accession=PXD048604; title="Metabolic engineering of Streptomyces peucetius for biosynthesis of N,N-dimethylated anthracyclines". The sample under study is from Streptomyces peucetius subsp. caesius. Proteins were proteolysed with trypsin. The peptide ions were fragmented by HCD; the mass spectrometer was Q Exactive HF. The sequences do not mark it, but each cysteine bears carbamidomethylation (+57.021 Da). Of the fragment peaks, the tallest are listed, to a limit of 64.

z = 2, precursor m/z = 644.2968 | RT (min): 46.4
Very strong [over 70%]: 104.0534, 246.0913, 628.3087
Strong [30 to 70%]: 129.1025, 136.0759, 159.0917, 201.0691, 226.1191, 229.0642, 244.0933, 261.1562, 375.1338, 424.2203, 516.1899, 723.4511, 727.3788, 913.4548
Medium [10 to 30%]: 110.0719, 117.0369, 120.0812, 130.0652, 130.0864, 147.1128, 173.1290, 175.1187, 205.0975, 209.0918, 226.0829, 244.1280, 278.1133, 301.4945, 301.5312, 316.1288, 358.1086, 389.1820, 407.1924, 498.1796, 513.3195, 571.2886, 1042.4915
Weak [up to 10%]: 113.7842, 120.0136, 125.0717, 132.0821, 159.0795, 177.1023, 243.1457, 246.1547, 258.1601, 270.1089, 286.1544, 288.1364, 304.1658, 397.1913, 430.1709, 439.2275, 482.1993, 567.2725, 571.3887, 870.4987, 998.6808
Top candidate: MNEWVGFYNK
Chance of being right: 0.99
Elemental formula: C60H82N14O16S
Precursor error: +2.8 ppm
Bond coverage: 8 of 9
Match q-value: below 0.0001
Taxon: Streptomyces peucetius
Measured neutral mass: 1286.579 Da
Order not fixed by the main ion series: M1-N2
Peak labels: 147.1128 (y1); 261.1562 (y2); 424.2203 (y3); 571.2886 (y4); 628.3087 (y5); 727.3788 (y6); 913.4548 (y7); 1042.4915 (y8); 246.0913 (b2); 375.1338 (b3); 129.1025 (y1-18); 130.0864 (y1-17); 243.1457 (y2-18); 244.1280 (y2-17); 407.1924 (y3-17); 229.0642 (b2-17); 358.1086 (b3-17); 177.1023 (int. GF-28); 205.0975 (int. GF); 226.0829 (int. NE-18); 244.0933 (int. NE); 258.1601 (int. WV-28); 278.1133 (int. YN); 286.1544 (int. WV); 288.1364 (int. EW-28); 304.1658 (int. VGF); 316.1288 (int. EW); 430.1709 (int. NEW); 104.0534 (imm. M); 120.0812 (imm. F); 136.0759 (imm. Y); 159.0917 (imm. W)